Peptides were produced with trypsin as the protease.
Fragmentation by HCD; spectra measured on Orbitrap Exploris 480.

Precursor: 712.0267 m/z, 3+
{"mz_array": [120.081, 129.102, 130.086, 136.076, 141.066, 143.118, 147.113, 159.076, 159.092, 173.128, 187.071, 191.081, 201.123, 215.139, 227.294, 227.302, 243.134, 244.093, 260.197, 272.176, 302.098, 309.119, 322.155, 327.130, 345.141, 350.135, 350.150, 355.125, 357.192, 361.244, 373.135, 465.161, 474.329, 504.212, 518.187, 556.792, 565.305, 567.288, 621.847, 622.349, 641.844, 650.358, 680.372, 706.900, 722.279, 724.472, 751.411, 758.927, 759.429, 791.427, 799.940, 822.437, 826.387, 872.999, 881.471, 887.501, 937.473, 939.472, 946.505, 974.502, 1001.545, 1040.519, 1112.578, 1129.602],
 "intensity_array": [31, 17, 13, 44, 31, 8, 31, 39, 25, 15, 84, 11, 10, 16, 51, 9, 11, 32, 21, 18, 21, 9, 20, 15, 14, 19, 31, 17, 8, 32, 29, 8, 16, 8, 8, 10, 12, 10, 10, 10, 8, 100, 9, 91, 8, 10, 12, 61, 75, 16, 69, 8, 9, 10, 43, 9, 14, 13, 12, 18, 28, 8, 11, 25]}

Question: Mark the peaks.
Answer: 147.113 y1, 260.197 y2, 361.244 y3, 474.329 y4, 724.472 y6, 887.501 y7, 1001.545 y8, 1129.602 y9, 565.305 y9++, 621.847 y10++, 650.358 y11++, 706.900 y12++, 799.940 y13++, 881.471 y14++, 974.502 y16++, 187.071 b2, 244.093 b3, 373.135 b4, 722.279 b6, 129.102 y1-H2O, 130.086 y1-NH3, 1112.578 y9-NH3, 556.792 y9-NH3++, 641.844 y11-NH3++, 791.427 y13-NH3++, 937.473 y15-NH3++, 355.125 b4-H2O, 518.187 b5-H2O, 159.076 a2, 345.141 a4, 215.139 LT internal, 302.098 DGE internal, 322.155 YW-CO internal, 350.135 GEY internal, 350.150 YW internal, 357.192 WLG internal, 465.161 DGEY internal, 136.076 imm. Y, 159.092 imm. W, 622.349 y10++ isotope

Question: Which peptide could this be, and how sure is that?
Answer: ADGEYWLGLQNM[Dioxidation]HLLTLK
Confidence: high

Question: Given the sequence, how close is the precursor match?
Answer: That is an error of +0.8 ppm, since the calculated m/z is 712.0261.

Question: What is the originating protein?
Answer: Microfibril-associated glycoprotein 4 (MFAP4, P55083), residues 106 to 123.

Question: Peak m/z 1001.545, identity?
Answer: m/z 1001.545, ion y8, the last 8 residues (NMHLLTLK), charge 1+.

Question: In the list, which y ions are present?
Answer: y1, y2, y3, y4, y6, y7, y8, y9, y10, y11, y12, y13, y14 and y16.